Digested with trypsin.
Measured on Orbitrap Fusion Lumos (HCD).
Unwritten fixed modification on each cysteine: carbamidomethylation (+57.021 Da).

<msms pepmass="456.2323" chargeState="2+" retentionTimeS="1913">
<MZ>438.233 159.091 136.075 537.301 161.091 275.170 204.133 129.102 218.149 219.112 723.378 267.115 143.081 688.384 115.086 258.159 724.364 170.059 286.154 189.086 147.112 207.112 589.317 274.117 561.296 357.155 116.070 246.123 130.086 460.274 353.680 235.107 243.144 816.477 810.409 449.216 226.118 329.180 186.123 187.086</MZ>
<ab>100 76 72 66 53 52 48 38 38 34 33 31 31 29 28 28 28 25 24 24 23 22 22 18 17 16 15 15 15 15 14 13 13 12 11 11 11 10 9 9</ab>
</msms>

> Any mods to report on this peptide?
No reportable modification.

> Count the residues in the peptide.
The peptide is 8 residues long.

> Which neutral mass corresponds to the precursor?
Multiplying (m/z − 1.00728) by 2 gives a neutral mass of 910.450 Da.

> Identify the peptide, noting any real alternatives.
TSWVYAGK
Confidence: 0.99
Lower-ranked matches: -

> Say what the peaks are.
  147.112 y1
  204.133 y2
  275.170 y3
  438.233 y4
  537.301 y5
  723.378 y6
  810.409 y7
  189.086 b2
  129.102 y1-H2O
  130.086 y1-NH3
  186.123 y2-H2O
  353.680 y6-NH3++
  357.155 b3-H2O
  161.091 a2
  207.112 internal YA-CO
  235.107 internal YA
  246.123 internal SW-CO
  258.159 internal WV-CO
  274.117 internal SW
  286.154 internal WV
  449.216 internal WVY
  136.075 immonium Y
  159.091 immonium W

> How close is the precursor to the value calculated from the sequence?
The error is -5.3 ppm relative to the theoretical m/z of 456.2347.

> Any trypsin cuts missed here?
The peptide contains none.